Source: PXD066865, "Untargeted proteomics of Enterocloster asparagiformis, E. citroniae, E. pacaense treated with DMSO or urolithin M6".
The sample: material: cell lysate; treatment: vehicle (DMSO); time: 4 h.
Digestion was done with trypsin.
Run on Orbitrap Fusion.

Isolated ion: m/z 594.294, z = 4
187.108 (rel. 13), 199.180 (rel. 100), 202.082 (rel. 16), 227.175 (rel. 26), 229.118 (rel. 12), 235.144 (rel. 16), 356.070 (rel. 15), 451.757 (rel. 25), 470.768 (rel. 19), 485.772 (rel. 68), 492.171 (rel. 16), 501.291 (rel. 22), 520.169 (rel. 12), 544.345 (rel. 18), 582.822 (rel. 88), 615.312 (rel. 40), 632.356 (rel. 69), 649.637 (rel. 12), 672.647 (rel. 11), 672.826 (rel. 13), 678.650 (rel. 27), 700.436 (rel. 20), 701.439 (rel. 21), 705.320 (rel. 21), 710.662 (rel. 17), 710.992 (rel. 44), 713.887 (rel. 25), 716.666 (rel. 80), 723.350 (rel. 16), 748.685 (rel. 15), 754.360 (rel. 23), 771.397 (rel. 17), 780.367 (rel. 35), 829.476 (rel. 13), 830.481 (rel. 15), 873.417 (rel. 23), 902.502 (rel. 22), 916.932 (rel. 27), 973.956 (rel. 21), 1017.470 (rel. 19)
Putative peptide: IINSNSK[+58.0055]NTDGSDYRYLVEK
Confidence: 0.75
Runners-up: none close
Precursor neutral mass: 2373.147 Da
Peak assignments: {"199.180": "a2", "202.082": "internal NS", "227.175": "b2", "229.118": "internal VE", "485.772": "y7++", "615.312": "y10++", "649.637": "y16+++", "672.826": "y11++", "678.650": "y17+++", "716.666": "y18+++", "723.350": "y12++", "754.360": "y19+++", "780.367": "y13++", "873.417": "y14++", "916.932": "y15++", "973.956": "y16++", "1017.470": "y17++"}